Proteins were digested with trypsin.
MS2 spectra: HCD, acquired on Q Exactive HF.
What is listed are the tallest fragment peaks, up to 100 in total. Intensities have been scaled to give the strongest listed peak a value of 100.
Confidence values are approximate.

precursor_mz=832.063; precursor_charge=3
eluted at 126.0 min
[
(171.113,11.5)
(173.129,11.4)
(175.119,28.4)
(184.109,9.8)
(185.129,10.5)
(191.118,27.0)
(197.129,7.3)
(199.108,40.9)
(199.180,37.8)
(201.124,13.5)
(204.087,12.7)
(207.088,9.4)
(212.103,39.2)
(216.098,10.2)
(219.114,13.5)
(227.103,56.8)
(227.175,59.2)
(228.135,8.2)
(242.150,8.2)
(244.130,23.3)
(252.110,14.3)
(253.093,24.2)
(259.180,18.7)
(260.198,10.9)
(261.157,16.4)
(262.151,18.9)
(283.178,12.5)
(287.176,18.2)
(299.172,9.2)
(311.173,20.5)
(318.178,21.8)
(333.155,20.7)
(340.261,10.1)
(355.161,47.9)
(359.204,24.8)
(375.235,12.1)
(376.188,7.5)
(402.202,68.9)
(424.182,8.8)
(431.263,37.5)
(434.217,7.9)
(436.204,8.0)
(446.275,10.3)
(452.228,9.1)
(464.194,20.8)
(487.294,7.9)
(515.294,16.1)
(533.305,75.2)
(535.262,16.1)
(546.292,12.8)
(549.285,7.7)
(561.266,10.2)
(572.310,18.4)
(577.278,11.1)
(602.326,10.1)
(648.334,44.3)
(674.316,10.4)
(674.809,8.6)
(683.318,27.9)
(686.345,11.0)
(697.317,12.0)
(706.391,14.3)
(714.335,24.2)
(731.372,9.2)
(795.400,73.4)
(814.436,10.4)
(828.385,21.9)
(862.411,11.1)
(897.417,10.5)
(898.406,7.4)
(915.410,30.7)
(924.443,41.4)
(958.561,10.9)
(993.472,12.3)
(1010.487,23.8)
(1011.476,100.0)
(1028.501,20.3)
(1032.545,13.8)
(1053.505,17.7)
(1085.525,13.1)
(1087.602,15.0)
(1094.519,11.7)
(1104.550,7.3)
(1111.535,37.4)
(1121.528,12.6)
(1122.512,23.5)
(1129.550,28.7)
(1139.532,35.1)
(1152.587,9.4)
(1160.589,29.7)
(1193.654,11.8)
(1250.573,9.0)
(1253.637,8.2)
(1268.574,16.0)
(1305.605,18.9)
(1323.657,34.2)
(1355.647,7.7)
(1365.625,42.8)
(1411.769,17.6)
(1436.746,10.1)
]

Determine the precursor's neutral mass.
Neutral mass = 3 × (m/z − 1.00728) = 2493.167 Da.

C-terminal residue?
Arginine, R.

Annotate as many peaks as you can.
171.113: TP-CO internal, 173.129: SI-CO internal, 175.119: y1, 185.129: AL internal, 191.118: a2, 199.108: TP internal, 201.124: SI internal, 216.098: QS internal, 219.114: b2, 227.103: PE internal, 252.110: HN internal, 262.151: y2, 333.155: b3, 355.161: PEQ internal, 375.235: y3, 436.204: a4, 446.275: y4, 452.228: IHNS internal, 464.194: b4, 515.294: y5-H2O, 533.305: y5, 549.285: a5, 561.266: y10-H2O++, 577.278: b5, 648.334: y6, 674.316: y12-H2O++, 674.809: y12-NH3++, 683.318: y12++, 686.345: a6, 697.317: b6-NH3, 714.335: b6, 795.400: y7, 828.385: b7, 897.417: b8-H2O, 915.410: b8, 924.443: y8, 993.472: y9-H2O, 1010.487: b9-H2O, 1011.476: y9, 1028.501: b9, 1111.535: b10-H2O, 1121.528: y10-H2O, 1122.512: y10-NH3, 1129.550: b10, 1139.532: y10, 1250.573: y11-H2O, 1268.574: y11, 1355.647: b12, 1365.625: y12

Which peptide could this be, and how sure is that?
AFNMIHNSITPEQSEFDSALSR, probability 0.99

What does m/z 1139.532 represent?
The signal at m/z 1139.532 is annotated y10: the last 10 residues (QSEFDSALSR), charge 1+.

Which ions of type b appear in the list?
b2, b3, b4, b5, b6, b7, b8, b9, b10 and b12.